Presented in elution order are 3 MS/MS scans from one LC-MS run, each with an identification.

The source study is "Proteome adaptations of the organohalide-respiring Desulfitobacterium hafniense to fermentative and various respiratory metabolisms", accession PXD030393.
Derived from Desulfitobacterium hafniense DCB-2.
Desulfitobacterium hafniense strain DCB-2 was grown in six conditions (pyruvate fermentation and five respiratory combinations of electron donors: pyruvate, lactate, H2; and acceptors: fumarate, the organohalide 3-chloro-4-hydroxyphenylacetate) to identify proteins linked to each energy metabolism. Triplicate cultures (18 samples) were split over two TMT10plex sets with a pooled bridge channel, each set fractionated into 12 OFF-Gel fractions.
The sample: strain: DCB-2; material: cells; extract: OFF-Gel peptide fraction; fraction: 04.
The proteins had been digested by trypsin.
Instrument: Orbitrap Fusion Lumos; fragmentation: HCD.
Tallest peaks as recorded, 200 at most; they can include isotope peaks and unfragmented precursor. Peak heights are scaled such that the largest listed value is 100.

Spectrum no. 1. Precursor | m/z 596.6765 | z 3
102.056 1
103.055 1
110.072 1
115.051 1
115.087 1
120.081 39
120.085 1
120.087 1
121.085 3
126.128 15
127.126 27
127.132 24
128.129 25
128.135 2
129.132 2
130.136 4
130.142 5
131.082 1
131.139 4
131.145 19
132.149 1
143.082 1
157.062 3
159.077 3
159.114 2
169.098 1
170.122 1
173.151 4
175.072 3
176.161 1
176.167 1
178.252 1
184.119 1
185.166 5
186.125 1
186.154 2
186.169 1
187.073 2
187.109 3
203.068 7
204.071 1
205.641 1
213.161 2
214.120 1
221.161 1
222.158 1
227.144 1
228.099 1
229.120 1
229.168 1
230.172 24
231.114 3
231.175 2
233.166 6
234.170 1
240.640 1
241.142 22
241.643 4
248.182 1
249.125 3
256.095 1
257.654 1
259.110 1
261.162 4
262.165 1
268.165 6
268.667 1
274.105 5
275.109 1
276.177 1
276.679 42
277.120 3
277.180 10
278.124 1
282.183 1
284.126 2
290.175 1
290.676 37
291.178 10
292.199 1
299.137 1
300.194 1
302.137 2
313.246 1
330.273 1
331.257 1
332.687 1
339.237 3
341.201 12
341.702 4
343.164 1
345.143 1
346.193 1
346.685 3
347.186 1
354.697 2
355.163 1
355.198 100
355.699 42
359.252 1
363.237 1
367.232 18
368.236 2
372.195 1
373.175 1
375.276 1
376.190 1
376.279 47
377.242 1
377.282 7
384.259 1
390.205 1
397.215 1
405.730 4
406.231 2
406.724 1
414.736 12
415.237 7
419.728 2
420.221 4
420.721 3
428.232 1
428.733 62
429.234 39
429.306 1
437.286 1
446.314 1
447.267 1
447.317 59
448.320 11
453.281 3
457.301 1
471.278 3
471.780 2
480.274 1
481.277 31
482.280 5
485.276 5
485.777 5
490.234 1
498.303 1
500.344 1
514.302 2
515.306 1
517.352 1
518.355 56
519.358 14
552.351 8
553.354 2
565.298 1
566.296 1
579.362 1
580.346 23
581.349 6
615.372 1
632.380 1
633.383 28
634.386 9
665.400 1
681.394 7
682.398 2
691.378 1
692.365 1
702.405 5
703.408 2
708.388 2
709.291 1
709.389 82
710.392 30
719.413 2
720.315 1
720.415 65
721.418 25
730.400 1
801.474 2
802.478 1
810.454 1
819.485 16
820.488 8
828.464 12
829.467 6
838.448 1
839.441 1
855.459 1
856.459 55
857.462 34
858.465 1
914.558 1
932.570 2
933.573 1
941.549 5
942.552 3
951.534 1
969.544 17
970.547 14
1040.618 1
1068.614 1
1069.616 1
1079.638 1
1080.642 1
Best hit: [TMT6plex]-HNVEFLVSDAAK[TMT6plex], probability 99%
Error: +5.2 ppm | Bonds covered: 11 of 11 | Taxon: Desulfitobacterium hafniense
Peak annotations: 376.279: y1 | 447.317: y2 | 518.355: y3 | 633.383: y4 | 720.415: y5 | 819.485: y6 | 932.570: y7 | 1079.638: y8 | 367.232: b1 | 184.119: b1^2 | 481.277: b2 | 241.142: b2^2 | 580.346: b3 | 290.676: b3^2 | 709.389: b4 | 355.198: b4^2 | 856.459: b5 | 428.733: b5^2 | 969.544: b6 | 485.276: b6^2 | 1068.614: b7 | 359.252: y1-17 | 429.306: y2-18 | 500.344: y3-18 | 615.372: y4-18 | 702.405: y5-18 | 801.474: y6-18 | 914.558: y7-18 | 691.378: b4-18 | 692.365: b4-17 | 346.193: b4-18^2 | 346.685: b4-17^2 | 838.448: b5-18 | 419.728: b5-18^2 | 420.221: b5-17^2 | 951.534: b6-18 | 339.237: a1 | 453.281: a2 | 552.351: a3 | 681.394: a4 | 828.464: a5 | 941.549: a6 | 1040.618: a7 | 115.087: AA-28 internal | 143.082: AA internal | 159.077: DA-28 internal | 159.114: VS-28 internal | 169.098: VS-18 internal | 175.072: SD-28 internal | 185.166: LV-28 internal | 186.125: NV-28 internal | 187.073: DA internal | 187.109: VS internal | 203.068: SD internal | 213.161: LV internal | 214.120: NV internal | 229.120: VE internal | 233.166: FL-28 internal | 249.125: EF-28 internal | 256.095: SDA-18 internal | 259.110: EF-18 internal | 261.162: FL internal | 274.105: SDA internal | 277.120: EF internal | 282.183: LVS-18 internal | 284.126: VSD-18 internal | 300.194: LVS internal | 302.137: VSD internal | 343.164: NVE internal | 345.143: SDAA internal | 372.195: EFL-18 internal | 373.175: VSDA internal | 376.190: VEF internal | 390.205: EFL internal | 447.267: FLVS internal | 490.234: NVEF internal | 102.056: imm(E) | 110.072: imm(H) | 120.081: imm(F) | 230.172: cleaved tag | 126.128: reporter ion | 127.126: reporter ion | 127.132: reporter ion | 128.129: reporter ion | 128.135: reporter ion | 129.132: reporter ion | 130.136: reporter ion | 130.142: reporter ion | 131.139: reporter ion | 131.145: reporter ion | 121.085: imm(F)+i | 132.149: reporter ion+i | 186.169: LV-28 internal+i | 204.071: SD internal+i | 231.175: cleaved tag+i | 234.170: FL-28 internal+i | 241.643: b2^2+i | 262.165: FL internal+i | 275.109: SDA internal+i | 278.124: EF internal+i | 291.178: b3^2+i | 347.186: b4-17^2+i | 355.699: b4^2+i | 368.236: b1+i | 377.282: y1+i | 420.721: b5-17^2+i | 429.234: b5^2+i | 448.320: y2+i | 482.280: b2+i | 485.777: b6^2+i | 519.358: y3+i | 553.354: a3+i | 581.349: b3+i | 634.386: y4+i | 682.398: a4+i | 703.408: y5-18+i | 710.392: b4+i | 721.418: y5+i | 802.478: y6-18+i | 820.488: y6+i | 829.467: a5+i | 857.462: b5+i | 858.465: b5+2i | 933.573: y7+i | 942.552: a6+i | 970.547: b6+i | 1069.616: b7+i | 1080.642: y8+i

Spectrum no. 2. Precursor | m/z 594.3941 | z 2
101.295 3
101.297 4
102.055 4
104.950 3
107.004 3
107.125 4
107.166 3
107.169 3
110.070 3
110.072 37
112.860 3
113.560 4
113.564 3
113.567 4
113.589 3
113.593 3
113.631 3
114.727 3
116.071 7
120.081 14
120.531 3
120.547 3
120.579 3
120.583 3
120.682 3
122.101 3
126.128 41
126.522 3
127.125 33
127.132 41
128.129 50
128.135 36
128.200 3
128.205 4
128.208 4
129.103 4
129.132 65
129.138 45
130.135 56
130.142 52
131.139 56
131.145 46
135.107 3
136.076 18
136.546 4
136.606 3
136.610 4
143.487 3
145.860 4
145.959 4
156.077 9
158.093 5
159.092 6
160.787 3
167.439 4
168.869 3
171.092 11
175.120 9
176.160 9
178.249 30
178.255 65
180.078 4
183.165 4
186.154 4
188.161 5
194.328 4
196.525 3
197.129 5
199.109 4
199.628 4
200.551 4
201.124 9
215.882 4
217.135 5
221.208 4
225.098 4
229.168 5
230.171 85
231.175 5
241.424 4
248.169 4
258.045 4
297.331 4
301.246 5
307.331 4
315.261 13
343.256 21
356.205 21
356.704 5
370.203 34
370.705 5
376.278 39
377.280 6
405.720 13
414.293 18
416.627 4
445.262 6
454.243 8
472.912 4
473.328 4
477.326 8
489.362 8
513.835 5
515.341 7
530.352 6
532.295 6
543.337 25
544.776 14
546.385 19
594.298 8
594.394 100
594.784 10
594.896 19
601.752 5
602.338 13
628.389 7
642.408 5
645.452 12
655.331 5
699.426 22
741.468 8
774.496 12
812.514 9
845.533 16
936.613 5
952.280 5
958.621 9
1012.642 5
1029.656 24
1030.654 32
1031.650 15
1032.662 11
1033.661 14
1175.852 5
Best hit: [TMT6plex]-LAEVGIK[TMT6plex], probability 99%
Error: +3.8 ppm | Bonds covered: 6 of 6 | Taxon: Desulfitobacterium hafniense
Peak annotations: 376.278: y1 | 489.362: y2 | 546.385: y3 | 645.452: y4 | 774.496: y5 | 845.533: y6 | 343.256: b1 | 414.293: b2 | 543.337: b3 | 642.408: b4 | 699.426: b5 | 812.514: b6 | 315.261: a1 | 515.341: a3 | 594.394: precursor^2 | 102.055: imm(E) | 230.171: cleaved tag | 126.128: reporter ion | 127.125: reporter ion | 127.132: reporter ion | 128.129: reporter ion | 128.135: reporter ion | 129.132: reporter ion | 129.138: reporter ion | 130.135: reporter ion | 130.142: reporter ion | 131.139: reporter ion | 131.145: reporter ion | 231.175: cleaved tag+i | 377.280: y1+i | 594.896: precursor^2+i

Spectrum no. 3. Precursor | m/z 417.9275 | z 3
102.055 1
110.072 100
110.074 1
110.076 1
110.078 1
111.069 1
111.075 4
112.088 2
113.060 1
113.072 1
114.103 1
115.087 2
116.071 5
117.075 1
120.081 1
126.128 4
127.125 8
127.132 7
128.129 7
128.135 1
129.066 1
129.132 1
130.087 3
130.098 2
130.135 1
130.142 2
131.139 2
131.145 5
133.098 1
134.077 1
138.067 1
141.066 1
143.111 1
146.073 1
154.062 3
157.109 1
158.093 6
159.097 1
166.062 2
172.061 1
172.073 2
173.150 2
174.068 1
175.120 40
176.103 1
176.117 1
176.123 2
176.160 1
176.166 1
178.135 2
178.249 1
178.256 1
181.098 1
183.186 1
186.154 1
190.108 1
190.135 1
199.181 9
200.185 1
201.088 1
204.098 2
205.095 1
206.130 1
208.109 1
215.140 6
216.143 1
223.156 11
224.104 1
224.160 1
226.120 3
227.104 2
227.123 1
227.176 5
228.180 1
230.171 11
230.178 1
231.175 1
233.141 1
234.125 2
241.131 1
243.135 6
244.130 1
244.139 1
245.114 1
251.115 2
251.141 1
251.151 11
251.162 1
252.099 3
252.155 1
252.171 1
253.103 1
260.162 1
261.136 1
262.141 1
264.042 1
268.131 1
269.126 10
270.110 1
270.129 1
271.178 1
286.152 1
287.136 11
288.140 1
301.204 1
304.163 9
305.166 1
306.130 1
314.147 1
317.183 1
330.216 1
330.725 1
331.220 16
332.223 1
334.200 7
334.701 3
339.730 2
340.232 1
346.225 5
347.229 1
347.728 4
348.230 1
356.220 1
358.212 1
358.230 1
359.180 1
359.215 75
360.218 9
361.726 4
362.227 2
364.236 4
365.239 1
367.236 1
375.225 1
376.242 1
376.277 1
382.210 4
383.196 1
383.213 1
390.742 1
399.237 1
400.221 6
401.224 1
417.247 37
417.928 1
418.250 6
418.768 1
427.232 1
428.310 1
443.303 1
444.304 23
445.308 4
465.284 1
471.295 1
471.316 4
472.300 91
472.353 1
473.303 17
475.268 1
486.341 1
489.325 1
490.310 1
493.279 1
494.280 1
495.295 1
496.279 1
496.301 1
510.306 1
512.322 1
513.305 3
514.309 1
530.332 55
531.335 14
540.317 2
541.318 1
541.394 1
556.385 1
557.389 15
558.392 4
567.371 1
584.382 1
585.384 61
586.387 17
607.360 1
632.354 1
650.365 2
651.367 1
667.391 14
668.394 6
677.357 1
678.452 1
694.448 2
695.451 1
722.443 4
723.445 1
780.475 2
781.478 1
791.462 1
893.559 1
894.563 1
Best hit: [TMT6plex]-ELLHLLER, probability 99%
Error: +4.6 ppm | Bonds covered: 6 of 7 | Taxon: Desulfitobacterium hafniense
Peak annotations: 175.120: y1 | 304.163: y2 | 530.332: y4 | 667.391: y5 | 334.200: y5^2 | 780.475: y6 | 390.742: y6^2 | 893.559: y7 | 359.215: b1 | 472.300: b2 | 585.384: b3 | 722.443: b4 | 361.726: b4^2 | 157.109: y1-18 | 158.093: y1-17 | 286.152: y2-18 | 287.136: y2-17 | 399.237: y3-18 | 400.221: y3-17 | 512.322: y4-18 | 513.305: y4-17 | 650.365: y5-17 | 567.371: b3-18 | 331.220: a1 | 444.304: a2 | 557.389: a3 | 694.448: a4 | 417.928: precursor^3 | 199.181: LL-28 internal | 215.140: LE-28 internal | 223.156: LH-28 internal | 227.176: LL internal | 243.135: LE internal | 251.151: LH internal | 356.220: LLE internal | 364.236: LLH internal | 493.279: HLLE internal | 102.055: imm(E) | 110.072: imm(H) | 112.088: imm(R-17) | 230.171: cleaved tag | 126.128: reporter ion | 127.125: reporter ion | 127.132: reporter ion | 128.129: reporter ion | 128.135: reporter ion | 129.132: reporter ion | 130.135: reporter ion | 130.142: reporter ion | 131.139: reporter ion | 131.145: reporter ion | 159.097: y1-17+i | 176.123: y1+i | 200.185: LL-28 internal+i | 216.143: LE-28 internal+i | 224.160: LH-28 internal+i | 228.180: LL internal+i | 231.175: cleaved tag+i | 244.139: LE internal+i | 252.155: LH internal+i | 288.140: y2-17+i | 305.166: y2+i | 332.223: a1+i | 334.701: y5^2+i | 360.218: b1+i | 362.227: b4^2+i | 365.239: LLH internal+i | 401.224: y3-17+i | 445.308: a2+i | 473.303: b2+i | 494.280: HLLE internal+i | 514.309: y4-17+i | 531.335: y4+i | 558.392: a3+i | 586.387: b3+i | 651.367: y5-17+i | 668.394: y5+i | 695.451: a4+i | 723.445: b4+i | 781.478: y6+i | 894.563: y7+i